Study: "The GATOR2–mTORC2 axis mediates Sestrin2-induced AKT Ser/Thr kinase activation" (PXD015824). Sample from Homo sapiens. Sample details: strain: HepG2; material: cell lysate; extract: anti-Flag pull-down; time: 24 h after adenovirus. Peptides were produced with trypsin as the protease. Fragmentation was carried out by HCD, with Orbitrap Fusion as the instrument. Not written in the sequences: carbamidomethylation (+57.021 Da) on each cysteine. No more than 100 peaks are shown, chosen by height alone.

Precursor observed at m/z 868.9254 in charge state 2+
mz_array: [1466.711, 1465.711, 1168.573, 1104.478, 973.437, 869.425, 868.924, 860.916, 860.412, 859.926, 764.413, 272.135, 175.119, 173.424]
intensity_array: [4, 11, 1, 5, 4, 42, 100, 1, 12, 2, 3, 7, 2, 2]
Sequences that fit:
* RDPEAQFEMPYVVR - good, 90%
Modified residues: none
Monoisotopic mass: 1735.8352 Da
Protein's organism: Homo sapiens
Neutral mass: 1735.836 Da
Termini: one end was not made by the enzyme
Order not fixed by the main ion series: R1-D2, P3-A5, Q6-E8, P10-V13
Interpreted peaks: 868.92 [p(2+)], 869.43 [p(2+) M+1], 860.41 [p-NH3(2+)], 1465.71 [y12], 272.14 [b2], 1104.48 [b9], 973.44 [b8], 1466.71 [y12 M+1], 764.41 [y6], 859.93 [p-H2O(2+)], 175.12 [y1], 860.92 [p-NH3(2+) M+1], 1168.57 [y9]